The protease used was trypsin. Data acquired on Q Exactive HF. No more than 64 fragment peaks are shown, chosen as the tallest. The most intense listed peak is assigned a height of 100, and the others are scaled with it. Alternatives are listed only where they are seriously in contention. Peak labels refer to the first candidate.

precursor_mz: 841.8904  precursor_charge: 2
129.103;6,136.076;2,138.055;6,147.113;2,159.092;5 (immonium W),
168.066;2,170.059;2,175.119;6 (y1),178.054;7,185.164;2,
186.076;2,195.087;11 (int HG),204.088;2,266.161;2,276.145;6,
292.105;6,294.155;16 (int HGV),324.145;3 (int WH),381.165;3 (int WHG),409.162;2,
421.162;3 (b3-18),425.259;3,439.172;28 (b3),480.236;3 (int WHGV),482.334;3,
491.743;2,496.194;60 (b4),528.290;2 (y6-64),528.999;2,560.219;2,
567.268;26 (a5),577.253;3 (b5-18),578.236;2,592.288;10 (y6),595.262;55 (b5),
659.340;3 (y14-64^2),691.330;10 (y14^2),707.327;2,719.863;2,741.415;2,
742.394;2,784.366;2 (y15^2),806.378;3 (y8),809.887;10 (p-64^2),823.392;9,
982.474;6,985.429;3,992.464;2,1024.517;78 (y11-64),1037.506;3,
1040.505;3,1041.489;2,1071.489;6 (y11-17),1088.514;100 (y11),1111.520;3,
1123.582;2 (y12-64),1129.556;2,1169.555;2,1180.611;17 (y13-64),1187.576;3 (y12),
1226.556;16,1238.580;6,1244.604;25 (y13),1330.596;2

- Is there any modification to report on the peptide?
  Yes, it carries oxidation on M13.

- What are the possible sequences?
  {"DWHGVPGQVDAAM[Oxidation]AGR": "very high, 99%"}

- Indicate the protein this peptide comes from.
  Vitronectin (VTN, P04004), residues 338 to 353.